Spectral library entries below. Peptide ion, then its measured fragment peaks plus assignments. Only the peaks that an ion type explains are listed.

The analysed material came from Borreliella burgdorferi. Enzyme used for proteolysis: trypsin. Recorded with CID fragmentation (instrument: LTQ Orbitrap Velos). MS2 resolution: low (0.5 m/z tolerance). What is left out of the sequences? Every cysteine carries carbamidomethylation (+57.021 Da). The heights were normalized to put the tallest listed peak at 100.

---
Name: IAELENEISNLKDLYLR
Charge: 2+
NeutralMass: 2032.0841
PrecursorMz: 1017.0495
mz_array: [451.47,564.41,679.42,782.49,799.46,807.57,860.51,912.51,920.63,960.90,981.37,999.58,1000.44,1008.34,1034.70,1121.62,1122.65,1226.78,1234.70,1235.79,1469.71,1477.96,1479.05]
intensity_array: [19,61,65,19,21,48,27,25,17,29,22,62,25,100,20,86,76,25,94,47,24,54,32]
annotation: ["y_3","y_4","y_5","b_7-NH3","b_7","y_6","y_14^2+","b_8","y_7","y_16^2+","b_9-H2O","b_9","b_9 isotope","precursor-H2O^2+","y_8","y_9","y_9 isotope","b_11","y_10","y_10 isotope","b_13","y_12","y_12 isotope"]
Match probability: 99%